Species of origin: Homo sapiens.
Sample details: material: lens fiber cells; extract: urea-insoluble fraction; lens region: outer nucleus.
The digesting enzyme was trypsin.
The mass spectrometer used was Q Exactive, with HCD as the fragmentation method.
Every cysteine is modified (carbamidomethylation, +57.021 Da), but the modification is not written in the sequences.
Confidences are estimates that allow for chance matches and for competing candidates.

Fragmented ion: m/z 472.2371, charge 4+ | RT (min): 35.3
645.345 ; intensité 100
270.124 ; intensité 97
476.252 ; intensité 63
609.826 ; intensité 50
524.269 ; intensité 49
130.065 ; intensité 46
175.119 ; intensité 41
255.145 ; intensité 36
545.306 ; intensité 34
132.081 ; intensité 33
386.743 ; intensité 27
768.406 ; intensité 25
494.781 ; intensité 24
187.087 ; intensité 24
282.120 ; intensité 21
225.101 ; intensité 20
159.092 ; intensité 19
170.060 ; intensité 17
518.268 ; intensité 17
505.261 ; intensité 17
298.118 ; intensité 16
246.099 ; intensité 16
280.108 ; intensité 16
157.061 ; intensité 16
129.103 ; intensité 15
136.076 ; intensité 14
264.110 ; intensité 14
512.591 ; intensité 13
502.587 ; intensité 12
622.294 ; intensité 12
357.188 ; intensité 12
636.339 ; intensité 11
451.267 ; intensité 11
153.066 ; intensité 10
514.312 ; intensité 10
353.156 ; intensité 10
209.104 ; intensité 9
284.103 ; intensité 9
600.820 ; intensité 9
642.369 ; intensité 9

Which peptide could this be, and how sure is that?
1) EWGSHAQ(+0.98)TSQ(+0.98)IQSIRR (95%)

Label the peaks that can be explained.
y1 = 175.119; y6++ = 386.743; y7++ = 451.267; y8++ = 494.781; y9++ = 545.306; y10++ = 609.826; y11++ = 645.345; y12+++ = 476.252; y13+++ = 505.261; y14+++ = 524.269; y4-NH3 = 514.312; y5-NH3 = 642.369; y10-H2O++ = 600.820; y11-H2O++ = 636.339; b2-H2O = 298.118; internal HA = 209.104; internal SH = 225.101; internal GSH-H2O = 264.110; internal GSH = 282.120; internal GSHA = 353.156; imm(W) = 159.092

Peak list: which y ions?
y1, y6, y7, y8, y9, y10, y11, y12, y13 and y14.